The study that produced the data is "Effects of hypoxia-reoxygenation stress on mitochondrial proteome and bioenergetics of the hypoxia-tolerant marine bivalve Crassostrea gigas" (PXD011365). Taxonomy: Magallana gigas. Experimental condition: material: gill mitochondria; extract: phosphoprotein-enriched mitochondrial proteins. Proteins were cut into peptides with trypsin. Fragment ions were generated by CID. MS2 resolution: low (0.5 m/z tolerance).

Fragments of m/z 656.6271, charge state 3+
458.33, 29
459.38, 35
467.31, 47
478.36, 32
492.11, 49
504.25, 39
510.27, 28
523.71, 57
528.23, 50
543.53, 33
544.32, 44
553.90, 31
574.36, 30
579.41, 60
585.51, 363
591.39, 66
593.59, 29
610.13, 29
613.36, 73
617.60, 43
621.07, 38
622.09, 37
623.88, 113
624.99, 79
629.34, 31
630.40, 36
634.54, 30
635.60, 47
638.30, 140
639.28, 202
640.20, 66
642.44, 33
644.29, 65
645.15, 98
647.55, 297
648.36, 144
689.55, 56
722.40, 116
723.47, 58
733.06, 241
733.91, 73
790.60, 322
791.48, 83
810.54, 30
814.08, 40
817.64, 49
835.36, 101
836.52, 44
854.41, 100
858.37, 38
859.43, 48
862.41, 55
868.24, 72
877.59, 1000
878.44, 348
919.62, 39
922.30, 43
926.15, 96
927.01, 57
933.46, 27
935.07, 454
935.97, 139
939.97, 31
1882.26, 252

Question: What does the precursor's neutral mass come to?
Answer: (m/z − 1.00728) × 3 = 1966.859 Da.

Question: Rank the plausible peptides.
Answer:
1. VDC(+71.04)DSESDIASQYHISK - good

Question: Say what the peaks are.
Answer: y8-H2O^2 at 458.33, b4 at 504.25, y9^2 at 523.71, b10^2 at 553.90, y15^3 at 585.51, b5 at 591.39, y16^3 at 623.88, y5-H2O at 629.34, y5-NH3 at 630.40, y5 at 647.55, y5 13C at 648.36, y12^2 at 689.55, y13^2 at 733.06, y14^2 at 790.60, y7 at 862.41, y15^2 at 877.59, b8 at 922.30, y16-H2O^2 at 926.15, y8 at 933.46, y16^2 at 935.07

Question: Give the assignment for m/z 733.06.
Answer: The identity of the m/z 733.06 peak is y13^2: the last 13 residues (SESDIASQYHISK), charge 2+.

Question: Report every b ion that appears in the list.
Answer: b4, b5, b8 and b10.

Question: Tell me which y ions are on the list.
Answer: y5, y7, y8, y9, y12, y13, y14, y15 and y16.

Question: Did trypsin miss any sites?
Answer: No, none.